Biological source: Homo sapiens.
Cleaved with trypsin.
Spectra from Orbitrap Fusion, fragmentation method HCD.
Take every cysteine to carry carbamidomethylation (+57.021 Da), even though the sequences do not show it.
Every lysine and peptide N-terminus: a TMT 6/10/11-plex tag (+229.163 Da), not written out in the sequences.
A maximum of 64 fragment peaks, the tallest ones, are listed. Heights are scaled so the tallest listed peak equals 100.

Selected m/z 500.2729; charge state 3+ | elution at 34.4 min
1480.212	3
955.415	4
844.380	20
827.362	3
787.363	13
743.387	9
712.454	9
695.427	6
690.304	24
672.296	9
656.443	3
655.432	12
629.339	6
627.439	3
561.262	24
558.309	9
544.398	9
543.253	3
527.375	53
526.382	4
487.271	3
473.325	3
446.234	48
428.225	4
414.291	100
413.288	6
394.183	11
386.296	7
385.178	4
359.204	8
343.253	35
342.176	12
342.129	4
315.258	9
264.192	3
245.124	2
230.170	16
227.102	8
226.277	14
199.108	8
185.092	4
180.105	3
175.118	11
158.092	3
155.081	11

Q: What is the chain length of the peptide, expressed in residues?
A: The peptide is 12 residues long.

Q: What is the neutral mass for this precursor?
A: It comes to 1497.797 Da, via (m/z − 1.00728) × 3.

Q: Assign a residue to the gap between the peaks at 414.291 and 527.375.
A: The spacing of 113.084 matches leucine or isoleucine (L/I), whose residue mass is 113.084.

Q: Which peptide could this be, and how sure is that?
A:
1. LAIQGPEDSPSR - 0.99

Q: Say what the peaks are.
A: 155.081 -> internal-GP | 158.092 -> y1-17 | 175.118 -> y1 | 180.105 -> y3^2+ | 185.092 -> internal-SP | 199.108 -> internal-PE-28 | 227.102 -> internal-PE | 230.170 -> whole tag | 245.124 -> y2-17 | 315.258 -> a1 | 342.129 -> internal-PED | 342.176 -> y3-17 | 343.253 -> b1 | 359.204 -> y3 | 385.178 -> y7-18^2+ | 386.296 -> a2 | 394.183 -> y7^2+ | 414.291 -> b2 | 428.225 -> y4-18 | 446.234 -> y4 | 527.375 -> b3 | 543.253 -> y5-18 | 561.262 -> y5 | 627.439 -> a4 | 655.432 -> b4 | 672.296 -> y6-18 | 690.304 -> y6 | 695.427 -> b5-17 | 712.454 -> b5 | 787.363 -> y7 | 844.380 -> y8 | 955.415 -> y9-17

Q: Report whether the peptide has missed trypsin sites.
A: Missed sites: 0.